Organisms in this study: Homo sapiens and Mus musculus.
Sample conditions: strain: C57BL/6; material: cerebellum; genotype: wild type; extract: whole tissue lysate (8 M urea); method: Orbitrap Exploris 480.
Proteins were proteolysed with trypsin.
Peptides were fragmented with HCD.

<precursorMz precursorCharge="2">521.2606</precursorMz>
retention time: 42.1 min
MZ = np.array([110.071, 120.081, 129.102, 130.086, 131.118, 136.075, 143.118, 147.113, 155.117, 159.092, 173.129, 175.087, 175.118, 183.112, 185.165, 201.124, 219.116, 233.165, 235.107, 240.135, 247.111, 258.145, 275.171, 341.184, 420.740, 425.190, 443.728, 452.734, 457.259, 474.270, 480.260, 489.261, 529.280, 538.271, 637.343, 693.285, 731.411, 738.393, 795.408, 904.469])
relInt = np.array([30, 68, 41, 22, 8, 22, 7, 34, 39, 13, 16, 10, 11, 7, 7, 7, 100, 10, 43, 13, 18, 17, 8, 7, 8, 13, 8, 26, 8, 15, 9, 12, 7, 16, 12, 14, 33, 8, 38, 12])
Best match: M[Oxidation]VGTVIMM[Oxidation]K (55%); M[Oxidation]VGTVIM[Oxidation]MK (45%)
Localization is not certain.
Interpreted peaks, taking the likeliest candidate: y1-H2O+ at 129.102; y1-NH3+ at 130.086; y1+ at 147.113; b2-CH4SO+ at 183.112; a2+ at 219.116; b3-CH4SO+ at 240.135; b2+ at 247.111; VGT internal at 258.145; b4-CH4SO+ at 341.184; y3+ at 425.190; p-CH4SO++ at 489.261; y4+ at 538.271; y5+ at 637.343; y7-CH4SO+ at 731.411; y6+ at 738.393; y7+ at 795.408